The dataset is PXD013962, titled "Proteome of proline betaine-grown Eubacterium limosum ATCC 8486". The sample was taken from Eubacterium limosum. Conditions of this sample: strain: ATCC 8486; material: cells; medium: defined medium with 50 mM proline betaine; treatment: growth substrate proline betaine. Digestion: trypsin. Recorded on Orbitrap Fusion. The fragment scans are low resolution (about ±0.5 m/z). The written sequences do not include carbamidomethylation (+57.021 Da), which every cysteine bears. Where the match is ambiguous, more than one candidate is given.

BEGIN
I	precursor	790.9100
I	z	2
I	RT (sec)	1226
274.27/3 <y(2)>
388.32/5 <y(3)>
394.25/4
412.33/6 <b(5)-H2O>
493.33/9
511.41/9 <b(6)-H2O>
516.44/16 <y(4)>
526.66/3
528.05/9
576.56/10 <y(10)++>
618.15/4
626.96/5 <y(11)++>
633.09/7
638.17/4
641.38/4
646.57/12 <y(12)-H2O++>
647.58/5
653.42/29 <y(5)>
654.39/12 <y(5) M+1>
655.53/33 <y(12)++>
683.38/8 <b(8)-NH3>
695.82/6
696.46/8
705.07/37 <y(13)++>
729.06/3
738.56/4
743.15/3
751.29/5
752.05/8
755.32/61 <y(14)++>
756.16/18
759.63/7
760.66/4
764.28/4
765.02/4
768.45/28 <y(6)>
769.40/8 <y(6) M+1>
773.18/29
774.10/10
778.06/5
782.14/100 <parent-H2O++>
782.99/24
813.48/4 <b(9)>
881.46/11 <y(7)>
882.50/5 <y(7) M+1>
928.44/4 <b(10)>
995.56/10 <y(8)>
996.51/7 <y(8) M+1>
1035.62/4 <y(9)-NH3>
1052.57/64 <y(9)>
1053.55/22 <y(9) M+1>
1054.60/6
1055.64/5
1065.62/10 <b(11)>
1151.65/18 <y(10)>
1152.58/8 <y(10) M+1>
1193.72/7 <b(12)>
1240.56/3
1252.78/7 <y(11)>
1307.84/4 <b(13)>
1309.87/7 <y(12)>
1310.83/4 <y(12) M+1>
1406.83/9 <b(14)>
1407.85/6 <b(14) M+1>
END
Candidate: ATVGTVGNLDHQNVR (confidence 0.99)
Mods: none
Chemical formula: C65H109N23O23
Theoretical neutral mass: 1579.8067 Da
Mass error: -0.8 ppm
Backbone bonds with an ion: 14 of 14
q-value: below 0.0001
From protein: Large ribosomal subunit protein uL2 (rplB, A0AAC9W2M6)
Protein's organism: Eubacterium limosum
Neutral mass: 1579.805 Da